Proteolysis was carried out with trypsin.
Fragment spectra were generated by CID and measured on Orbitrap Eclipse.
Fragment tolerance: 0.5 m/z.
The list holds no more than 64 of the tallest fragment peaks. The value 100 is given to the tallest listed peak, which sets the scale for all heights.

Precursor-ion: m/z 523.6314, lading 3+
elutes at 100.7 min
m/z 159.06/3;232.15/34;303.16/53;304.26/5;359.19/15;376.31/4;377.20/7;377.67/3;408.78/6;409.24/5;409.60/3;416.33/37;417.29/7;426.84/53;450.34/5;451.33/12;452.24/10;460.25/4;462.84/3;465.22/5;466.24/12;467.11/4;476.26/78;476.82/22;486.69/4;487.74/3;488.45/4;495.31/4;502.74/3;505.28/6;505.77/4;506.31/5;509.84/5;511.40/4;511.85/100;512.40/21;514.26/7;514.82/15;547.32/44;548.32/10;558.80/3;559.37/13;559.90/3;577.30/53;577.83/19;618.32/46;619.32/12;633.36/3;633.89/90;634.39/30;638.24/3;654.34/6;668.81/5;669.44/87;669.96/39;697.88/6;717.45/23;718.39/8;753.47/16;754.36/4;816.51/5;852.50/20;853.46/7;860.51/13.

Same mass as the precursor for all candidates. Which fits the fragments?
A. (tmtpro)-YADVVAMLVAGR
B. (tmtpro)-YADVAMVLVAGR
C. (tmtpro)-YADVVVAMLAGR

Answer: C
Compare the matched b and y ions: 9 for A, 6 for B and 12 for C.

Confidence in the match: 0.99
Peak assignments:
232.15  y2
303.16  y3
359.19  y7^2
408.78  y8^2
416.33  y4
417.29  y4 M+1
476.26  b6^2
511.40  a2
511.85  b7^2
547.32  y5
548.32  y5 M+1
577.30  b8^2
618.32  y6
619.32  y6 M+1
633.89  b9^2
654.34  b3
669.44  b10^2
697.88  b11^2
717.45  y7
718.39  y7 M+1
753.47  b4
754.36  b4 M+1
816.51  y8
852.50  b5
853.46  b5 M+1